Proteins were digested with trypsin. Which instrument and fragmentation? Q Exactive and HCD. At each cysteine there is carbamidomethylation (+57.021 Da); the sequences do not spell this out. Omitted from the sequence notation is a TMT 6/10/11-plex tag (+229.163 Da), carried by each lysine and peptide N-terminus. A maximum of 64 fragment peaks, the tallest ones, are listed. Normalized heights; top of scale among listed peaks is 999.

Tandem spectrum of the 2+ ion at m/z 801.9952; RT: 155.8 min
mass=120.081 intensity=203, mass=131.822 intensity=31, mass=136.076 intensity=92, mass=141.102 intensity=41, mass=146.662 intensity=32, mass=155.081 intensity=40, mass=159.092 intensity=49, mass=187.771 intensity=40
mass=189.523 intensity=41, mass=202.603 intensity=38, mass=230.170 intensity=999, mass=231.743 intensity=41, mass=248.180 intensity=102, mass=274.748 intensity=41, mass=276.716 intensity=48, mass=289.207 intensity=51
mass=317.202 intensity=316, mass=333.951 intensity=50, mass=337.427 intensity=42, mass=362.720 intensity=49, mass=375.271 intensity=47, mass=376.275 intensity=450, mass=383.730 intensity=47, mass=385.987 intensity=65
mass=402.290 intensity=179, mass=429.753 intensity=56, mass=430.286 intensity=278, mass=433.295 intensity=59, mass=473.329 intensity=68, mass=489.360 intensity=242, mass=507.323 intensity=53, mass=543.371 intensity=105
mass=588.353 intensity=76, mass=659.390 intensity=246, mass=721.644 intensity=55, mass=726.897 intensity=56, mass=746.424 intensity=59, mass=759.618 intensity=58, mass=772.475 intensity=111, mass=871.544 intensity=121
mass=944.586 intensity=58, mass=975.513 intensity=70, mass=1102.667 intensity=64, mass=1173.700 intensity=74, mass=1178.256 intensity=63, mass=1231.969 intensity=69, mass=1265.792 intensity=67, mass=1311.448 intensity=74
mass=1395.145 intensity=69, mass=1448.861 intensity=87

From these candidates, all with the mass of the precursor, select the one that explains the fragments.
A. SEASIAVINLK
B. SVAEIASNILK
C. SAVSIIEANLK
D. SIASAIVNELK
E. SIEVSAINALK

D fits best. Matched b and y ions: 3 for A, 3 for B, 3 for C, 10 for D and 5 for E.

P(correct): 99%
Annotation: 230.17 [cleaved tag] | 376.28 [y1] | 317.20 [b1] | 430.29 [b2] | 659.39 [b5] | 489.36 [y2] | 402.29 [a2] | 871.54 [b7] | 772.48 [b6] | 588.35 [b4] | 1173.70 [y9] | 473.33 [a3] | 1102.67 [y8] | 289.21 [a1]